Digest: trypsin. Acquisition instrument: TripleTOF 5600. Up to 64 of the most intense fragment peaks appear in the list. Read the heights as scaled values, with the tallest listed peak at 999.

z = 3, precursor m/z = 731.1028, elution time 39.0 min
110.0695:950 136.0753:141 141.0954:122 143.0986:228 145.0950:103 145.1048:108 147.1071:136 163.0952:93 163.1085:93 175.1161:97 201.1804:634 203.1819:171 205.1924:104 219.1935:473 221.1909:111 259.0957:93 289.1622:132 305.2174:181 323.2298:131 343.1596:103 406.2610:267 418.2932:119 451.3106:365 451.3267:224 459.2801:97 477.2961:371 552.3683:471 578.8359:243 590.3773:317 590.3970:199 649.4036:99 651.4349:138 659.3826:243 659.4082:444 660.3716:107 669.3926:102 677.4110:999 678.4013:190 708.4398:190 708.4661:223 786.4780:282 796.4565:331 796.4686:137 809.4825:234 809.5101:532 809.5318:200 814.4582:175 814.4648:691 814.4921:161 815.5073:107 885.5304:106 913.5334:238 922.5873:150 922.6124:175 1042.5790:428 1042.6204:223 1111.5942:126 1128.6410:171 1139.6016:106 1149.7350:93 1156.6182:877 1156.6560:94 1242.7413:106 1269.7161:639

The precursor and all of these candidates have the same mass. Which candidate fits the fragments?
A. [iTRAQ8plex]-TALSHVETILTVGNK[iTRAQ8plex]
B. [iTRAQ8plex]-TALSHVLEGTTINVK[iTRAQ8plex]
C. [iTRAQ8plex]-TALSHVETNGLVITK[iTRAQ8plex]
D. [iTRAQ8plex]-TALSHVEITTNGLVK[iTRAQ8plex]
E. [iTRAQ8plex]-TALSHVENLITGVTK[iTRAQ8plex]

Pick E, [iTRAQ8plex]-TALSHVENLITGVTK[iTRAQ8plex]. b and y ions that find a matching peak: 9 for A, 7 for B, 10 for C, 9 for D and 16 for E.

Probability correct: 0.99
Ion assignments: immonium H at 110.0695, int VEN at 343.1596, b1 at 406.2610, y1 at 451.3106, b2-H2O at 459.2801, b2 at 477.2961, y2 at 552.3683, b3 at 590.3773, y3 at 651.4349, b4-H2O at 659.4082, b4 at 677.4110, y4 at 708.4661, a5 at 786.4780, b5-H2O at 796.4565, y5 at 809.5101, b5 at 814.4648, b6 at 913.5334, y6 at 922.5873, b7 at 1042.5790, b8-NH3 at 1139.6016, y8 at 1149.7350, b8 at 1156.6182, b9 at 1269.7161